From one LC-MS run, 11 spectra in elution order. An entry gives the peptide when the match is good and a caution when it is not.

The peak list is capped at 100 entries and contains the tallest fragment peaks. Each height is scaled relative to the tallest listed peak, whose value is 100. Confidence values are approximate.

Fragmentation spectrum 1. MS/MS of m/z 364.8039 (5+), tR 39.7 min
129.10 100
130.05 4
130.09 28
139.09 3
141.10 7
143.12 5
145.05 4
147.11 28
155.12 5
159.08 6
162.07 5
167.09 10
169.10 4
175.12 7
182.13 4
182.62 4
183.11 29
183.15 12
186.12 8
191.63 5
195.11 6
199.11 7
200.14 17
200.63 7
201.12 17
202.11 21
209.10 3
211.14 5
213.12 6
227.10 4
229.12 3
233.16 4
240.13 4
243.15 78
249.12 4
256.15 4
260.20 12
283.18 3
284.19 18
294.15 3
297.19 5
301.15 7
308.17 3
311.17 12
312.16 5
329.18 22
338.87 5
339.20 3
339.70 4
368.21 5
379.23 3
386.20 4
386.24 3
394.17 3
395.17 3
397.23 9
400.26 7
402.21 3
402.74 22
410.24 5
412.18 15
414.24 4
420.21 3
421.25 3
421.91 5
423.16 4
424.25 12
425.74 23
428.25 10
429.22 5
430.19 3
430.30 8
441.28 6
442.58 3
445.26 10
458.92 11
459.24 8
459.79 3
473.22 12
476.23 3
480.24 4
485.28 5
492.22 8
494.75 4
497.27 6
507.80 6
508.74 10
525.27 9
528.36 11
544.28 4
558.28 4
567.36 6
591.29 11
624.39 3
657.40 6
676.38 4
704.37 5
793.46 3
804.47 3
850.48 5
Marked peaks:
147.11,y1
260.20,y2
430.30,y4
567.36,y5
284.19,y5++
850.48,y7
425.74,y7++
421.91,y11+++
200.14,b2
329.18,b3
428.25,b4
429.22,b8++
129.10,y1-H2O
130.09,y1-NH3
368.21,y6-H2O++
182.13,b2-H2O
183.11,b2-NH3
311.17,b3-H2O
312.16,b3-NH3
410.24,b4-H2O
420.21,b8-H2O++
301.15,internal GKD
308.17,internal HAV
395.17,internal E[+57.0215]HA
414.24,internal VEGK
421.25,internal HAVL
430.19,internal EGKD
591.29,internal PE[+57.0215]HAV
704.37,internal PE[+57.0215]HAVL
ID: KAEVEGKDLPE[+57.0215]HAVLK
Estimated probability: 0.70
Lower-ranked matches: none of these (0.30)

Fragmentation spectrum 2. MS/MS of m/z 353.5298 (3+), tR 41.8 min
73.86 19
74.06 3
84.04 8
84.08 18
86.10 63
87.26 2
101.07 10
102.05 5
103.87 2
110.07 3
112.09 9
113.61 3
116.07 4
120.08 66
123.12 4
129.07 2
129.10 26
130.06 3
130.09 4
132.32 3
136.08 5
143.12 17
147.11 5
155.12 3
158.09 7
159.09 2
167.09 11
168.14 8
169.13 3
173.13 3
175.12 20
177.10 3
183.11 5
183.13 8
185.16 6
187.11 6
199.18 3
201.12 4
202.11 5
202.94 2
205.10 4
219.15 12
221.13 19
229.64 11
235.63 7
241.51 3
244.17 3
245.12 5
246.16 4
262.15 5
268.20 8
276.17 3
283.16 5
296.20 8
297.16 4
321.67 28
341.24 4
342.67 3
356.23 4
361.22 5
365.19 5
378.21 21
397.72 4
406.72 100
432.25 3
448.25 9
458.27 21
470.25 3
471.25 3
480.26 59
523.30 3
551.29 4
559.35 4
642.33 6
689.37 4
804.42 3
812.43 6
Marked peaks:
175.12,y1
262.15,y2
361.22,y3
448.25,y4
642.33,y5
321.67,y5++
378.21,y6++
812.43,y7
406.72,y7++
480.26,y8++
158.09,y1-NH3
245.12,y2-NH3
397.72,y7-H2O++
471.25,y8-H2O++
297.16,b5-H2O++
219.15,a2
276.17,a3
177.10,internal FG-CO
187.11,internal SV
205.10,internal FG
365.19,internal GLH[+57.0215]
86.10,L/I immonium
110.07,H immonium
112.09,R-NH3 immonium
120.08,F immonium
ID: VFGLH[+57.0215]SVSR
Estimated probability: 0.90
Lower-ranked matches: none close

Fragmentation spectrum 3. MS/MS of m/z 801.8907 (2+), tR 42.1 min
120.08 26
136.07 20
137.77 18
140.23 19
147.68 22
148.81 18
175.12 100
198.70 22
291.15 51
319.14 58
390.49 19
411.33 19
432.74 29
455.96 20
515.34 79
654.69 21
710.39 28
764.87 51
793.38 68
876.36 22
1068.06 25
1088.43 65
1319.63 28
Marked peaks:
175.12,y1
515.34,y4
432.74,y7++
319.14,b2
876.36,b6
1088.43,b8
710.39,y6-NH3
291.15,a2
793.38,precursor-NH3++
120.08,F immonium
136.07,Y immonium
ID: [+57.0215]-NFYQEHPDLARR
Estimated probability: 0.35
Lower-ranked matches: none of these (0.65)

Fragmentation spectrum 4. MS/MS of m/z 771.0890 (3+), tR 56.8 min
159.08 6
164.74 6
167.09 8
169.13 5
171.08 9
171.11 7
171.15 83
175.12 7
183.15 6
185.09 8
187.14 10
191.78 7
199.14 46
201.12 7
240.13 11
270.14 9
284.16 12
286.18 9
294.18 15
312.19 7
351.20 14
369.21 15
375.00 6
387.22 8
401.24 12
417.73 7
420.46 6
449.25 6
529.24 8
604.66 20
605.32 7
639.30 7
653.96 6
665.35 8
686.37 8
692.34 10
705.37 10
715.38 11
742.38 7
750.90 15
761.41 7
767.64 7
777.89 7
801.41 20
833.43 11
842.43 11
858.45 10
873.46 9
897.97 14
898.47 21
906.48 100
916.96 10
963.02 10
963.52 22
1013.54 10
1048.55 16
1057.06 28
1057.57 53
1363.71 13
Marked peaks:
294.18,y2
1363.71,y10
801.41,y12++
906.48,y14++
963.02,y15++
1057.06,y17++
199.14,b2
286.18,b3
742.38,y11-NH3++
897.97,y14-NH3++
1048.55,y17-NH3++
369.21,b4-H2O
171.15,a2
312.19,internal TLP
401.24,internal VSTL
449.25,internal PITH
692.34,internal PITHQD
898.47,y14-NH3++ 13C
963.52,y15++ 13C
1057.57,y17++ 13C
ID: VVSTLPITHQDWLRGKE[+57.0215]FK
Estimated probability: 0.15
Lower-ranked matches: VVSTLPITHQD[+57.0215]WLRGKEFK (0.10); VVSTLPITHQDWLRGK[+57.0215]EFK (0.05); none of these (0.70)

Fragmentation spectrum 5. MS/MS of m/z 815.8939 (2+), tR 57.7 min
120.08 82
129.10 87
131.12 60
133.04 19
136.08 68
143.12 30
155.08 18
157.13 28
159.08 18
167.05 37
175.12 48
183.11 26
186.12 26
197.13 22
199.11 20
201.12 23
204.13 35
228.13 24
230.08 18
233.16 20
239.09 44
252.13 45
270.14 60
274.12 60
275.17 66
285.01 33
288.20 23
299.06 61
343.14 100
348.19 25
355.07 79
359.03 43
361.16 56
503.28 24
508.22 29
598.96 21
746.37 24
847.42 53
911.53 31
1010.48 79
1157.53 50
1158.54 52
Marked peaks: none
ID: unassigned

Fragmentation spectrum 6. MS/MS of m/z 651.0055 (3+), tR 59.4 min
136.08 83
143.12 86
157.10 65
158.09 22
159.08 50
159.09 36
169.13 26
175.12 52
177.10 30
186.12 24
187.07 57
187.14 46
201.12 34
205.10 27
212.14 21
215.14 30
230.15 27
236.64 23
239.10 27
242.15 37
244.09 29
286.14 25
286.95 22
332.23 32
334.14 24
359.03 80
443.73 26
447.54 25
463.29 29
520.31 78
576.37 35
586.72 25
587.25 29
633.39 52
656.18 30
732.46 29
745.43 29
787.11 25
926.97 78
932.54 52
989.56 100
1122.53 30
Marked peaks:
332.23,y2
520.31,y4
633.39,y5
732.46,y6
932.54,y8
989.56,y9
157.10,b2
286.14,b3
244.09,internal GEG
334.14,internal EGF
ID: VGEGFEETLGEAVISTK[+57.0215]K
Estimated probability: 0.15
Lower-ranked matches: VGEGFEETLGEAVLSTK[+57.0215]K (0.15); VGEGFEETLGEAVISTKK[+57.0215] (0.05); none of these (0.65)

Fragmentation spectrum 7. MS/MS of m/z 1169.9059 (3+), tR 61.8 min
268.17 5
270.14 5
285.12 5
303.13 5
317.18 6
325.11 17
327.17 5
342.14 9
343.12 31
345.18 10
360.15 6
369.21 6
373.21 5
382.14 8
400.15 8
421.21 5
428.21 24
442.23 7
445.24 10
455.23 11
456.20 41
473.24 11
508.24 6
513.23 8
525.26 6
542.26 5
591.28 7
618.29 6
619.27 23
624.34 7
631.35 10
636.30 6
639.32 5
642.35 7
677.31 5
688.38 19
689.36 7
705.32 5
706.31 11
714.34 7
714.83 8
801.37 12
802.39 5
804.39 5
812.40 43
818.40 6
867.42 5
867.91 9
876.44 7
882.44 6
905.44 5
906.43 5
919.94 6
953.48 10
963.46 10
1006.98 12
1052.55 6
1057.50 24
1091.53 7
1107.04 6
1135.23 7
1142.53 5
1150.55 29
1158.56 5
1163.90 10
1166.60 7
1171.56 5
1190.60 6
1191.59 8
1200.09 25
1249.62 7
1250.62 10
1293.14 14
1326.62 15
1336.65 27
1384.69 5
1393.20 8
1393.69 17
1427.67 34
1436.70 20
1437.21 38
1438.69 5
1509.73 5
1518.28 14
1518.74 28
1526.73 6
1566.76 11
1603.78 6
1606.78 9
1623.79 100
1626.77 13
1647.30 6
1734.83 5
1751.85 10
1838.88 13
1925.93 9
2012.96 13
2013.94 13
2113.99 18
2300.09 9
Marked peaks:
1603.78,y28++
1647.30,y29++
373.21,b4
1107.04,b20++
1623.79,b29++
442.23,b5-H2O
1163.90,precursor-H2O+++
ID: TISASTQVQGGDFNLYENMRC[+57.0215]H[+57.0215]GVPLVTISR
Estimated probability: 0.15
Lower-ranked matches: TISASTQVQGGDFNLYE[+57.0215]NMRC[+57.0215]HGVPLVTISR (0.10); TISASTQVQGGD[+57.0215]FNLYENMRC[+57.0215]HGVPLVTISR (0.05); TISASTQVQGGDFNLYENM[+57.0215]RC[+57.0215]HGVPLVTISR (0.05); none of these (0.65)

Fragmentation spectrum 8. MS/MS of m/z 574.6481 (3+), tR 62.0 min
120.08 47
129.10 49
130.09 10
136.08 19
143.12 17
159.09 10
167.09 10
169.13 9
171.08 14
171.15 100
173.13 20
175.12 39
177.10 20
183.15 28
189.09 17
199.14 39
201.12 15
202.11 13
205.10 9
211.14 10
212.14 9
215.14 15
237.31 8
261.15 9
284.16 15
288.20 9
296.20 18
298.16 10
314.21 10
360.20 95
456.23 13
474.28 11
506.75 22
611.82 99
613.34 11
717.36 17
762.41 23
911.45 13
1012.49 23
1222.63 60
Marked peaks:
175.12,y1
288.20,y2
474.28,y3
717.36,y5
911.45,y6
456.23,y6++
1012.49,y7
506.75,y7++
1222.63,y9
611.82,y9++
762.41,y12++
199.14,b2
171.15,a2
171.08,internal ST-H2O
183.15,internal LP-CO
189.09,internal ST
211.14,internal LP
215.14,internal TL
159.09,W immonium
ID: VVSTLPITH[+57.0215]QDWLR
Estimated probability: 0.75
Lower-ranked matches: none of these (0.25)

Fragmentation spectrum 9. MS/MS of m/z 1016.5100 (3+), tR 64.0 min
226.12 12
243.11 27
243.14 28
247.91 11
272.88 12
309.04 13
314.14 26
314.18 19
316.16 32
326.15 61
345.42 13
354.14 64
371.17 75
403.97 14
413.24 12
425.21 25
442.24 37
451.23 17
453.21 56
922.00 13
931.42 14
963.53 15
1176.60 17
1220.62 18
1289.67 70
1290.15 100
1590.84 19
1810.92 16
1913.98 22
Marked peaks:
963.53,y9
1220.62,y11
1590.84,y15
1810.92,y17
1289.67,y24++
243.11,b3
314.14,b4
371.17,b5
243.14,y2-H2O
316.16,internal PAF
ID: [+57.0215]-AGGAGVPAFYTSTGYGTLVQEGGSPIKYNK
Estimated probability: 0.35
Lower-ranked matches: none of these (0.65)

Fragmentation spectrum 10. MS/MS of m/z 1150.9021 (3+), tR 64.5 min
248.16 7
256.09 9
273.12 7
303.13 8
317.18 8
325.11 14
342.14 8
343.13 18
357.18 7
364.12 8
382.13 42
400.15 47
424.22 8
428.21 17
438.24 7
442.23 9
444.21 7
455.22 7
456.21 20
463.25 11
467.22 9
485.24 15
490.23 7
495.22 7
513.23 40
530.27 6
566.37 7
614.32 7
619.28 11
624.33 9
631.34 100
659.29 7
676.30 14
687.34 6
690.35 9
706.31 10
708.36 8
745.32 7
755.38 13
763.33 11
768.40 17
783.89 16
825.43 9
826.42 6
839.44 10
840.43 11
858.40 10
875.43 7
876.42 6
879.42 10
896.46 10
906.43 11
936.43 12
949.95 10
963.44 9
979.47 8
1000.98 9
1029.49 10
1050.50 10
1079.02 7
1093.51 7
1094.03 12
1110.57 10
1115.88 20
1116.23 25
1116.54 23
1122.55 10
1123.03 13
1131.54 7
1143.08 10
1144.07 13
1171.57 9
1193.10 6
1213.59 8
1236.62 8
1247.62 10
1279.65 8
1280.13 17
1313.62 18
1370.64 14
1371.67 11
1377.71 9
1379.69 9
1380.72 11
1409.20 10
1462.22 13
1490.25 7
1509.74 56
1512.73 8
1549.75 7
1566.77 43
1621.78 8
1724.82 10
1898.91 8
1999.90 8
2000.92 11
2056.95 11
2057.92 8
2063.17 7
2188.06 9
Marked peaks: none
ID: unassigned

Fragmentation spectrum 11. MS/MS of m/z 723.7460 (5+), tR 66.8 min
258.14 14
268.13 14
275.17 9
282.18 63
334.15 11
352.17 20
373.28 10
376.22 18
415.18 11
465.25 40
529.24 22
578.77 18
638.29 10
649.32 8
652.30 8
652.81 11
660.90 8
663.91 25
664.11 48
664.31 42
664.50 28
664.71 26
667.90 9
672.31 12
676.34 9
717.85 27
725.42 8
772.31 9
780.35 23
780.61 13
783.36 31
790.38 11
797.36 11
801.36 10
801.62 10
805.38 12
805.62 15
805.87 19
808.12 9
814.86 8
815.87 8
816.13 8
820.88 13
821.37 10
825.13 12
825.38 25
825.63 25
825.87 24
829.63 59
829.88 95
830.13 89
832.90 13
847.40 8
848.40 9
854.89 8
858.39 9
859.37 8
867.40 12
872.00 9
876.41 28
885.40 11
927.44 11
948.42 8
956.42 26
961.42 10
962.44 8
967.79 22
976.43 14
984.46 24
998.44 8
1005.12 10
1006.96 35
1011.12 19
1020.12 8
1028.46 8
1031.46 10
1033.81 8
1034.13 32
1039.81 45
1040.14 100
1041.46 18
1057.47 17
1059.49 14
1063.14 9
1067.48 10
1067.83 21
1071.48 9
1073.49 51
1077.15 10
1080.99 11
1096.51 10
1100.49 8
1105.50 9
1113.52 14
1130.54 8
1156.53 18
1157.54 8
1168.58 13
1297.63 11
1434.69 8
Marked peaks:
275.17,y2
376.22,y3
676.34,y5
790.38,y6
984.46,y7
1168.58,y9
1297.63,y10
649.32,y10++
1434.69,y11
717.85,y11++
783.36,y12++
832.90,y13++
876.41,y14++
1006.96,y16++
967.79,y23+++
1039.81,y25+++
1073.49,y26+++
663.91,y27^5
258.14,y2-NH3
998.44,y16-NH3++
1071.48,y17-H2O++
282.18,b3-H2O
415.18,internal PTSE
664.11,y27^5 13C
664.31,y27^5 13C2
664.50,y27^5 13C3
1040.14,y25+++ 13C
ID: LSVPTSEWQRGDVFTC[+57.0215]SVMHEALH[+57.0215]NHYTQK
Estimated probability: 0.65
Lower-ranked matches: LSVPTSEWQRGDVFTC[+57.0215]SVMHEALHNH[+57.0215]YTQK (0.05); none of these (0.30)

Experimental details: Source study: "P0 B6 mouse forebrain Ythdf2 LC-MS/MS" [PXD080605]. Sample species: Mus musculus. The sample: strain: C57BL/6; material: forebrain; time: postnatal day 0; genotype: wild type; treatment: Ythdf2 antibody pull-down; extract: co-immunoprecipitation, in-gel digest. Digest: trypsin. The spectra come from Q Exactive Plus, and fragmentation was by HCD.